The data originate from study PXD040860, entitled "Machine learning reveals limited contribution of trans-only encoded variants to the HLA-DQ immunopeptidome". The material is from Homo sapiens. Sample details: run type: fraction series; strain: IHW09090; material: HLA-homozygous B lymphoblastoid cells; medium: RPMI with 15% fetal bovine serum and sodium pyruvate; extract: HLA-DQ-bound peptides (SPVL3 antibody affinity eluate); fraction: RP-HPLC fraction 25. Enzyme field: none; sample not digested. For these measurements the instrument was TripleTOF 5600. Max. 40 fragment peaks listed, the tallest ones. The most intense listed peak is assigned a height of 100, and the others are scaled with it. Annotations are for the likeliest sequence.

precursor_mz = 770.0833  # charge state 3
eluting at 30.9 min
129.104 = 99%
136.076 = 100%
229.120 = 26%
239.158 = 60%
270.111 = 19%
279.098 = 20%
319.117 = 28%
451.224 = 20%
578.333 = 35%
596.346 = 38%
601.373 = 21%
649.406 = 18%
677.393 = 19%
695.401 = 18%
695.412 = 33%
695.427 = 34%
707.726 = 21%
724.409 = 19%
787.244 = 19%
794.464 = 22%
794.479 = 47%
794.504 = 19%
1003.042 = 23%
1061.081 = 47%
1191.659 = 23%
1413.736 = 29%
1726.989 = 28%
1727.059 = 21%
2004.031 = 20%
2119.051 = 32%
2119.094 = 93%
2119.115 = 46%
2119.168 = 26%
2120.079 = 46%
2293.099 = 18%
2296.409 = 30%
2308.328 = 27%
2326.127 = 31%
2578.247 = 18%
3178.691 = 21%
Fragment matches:
596.35,b5
695.41,b6
794.48,b7
1726.99,b15
1003.04,b17^2
2120.08,b18
578.33,b5-H2O
677.39,b6-H2O
136.08,imm(Y)
Possible identities:
1. (pyro)-QEKKVVVYLQKLDTAYDDLG, probability 90%
Formula: C105H166N24O34 | Explained intensity: 28% | Source protein: Dipeptidyl peptidase 1 (CTSC, P53634) | Organism: Homo sapiens | Neutral mass: 2307.228 Da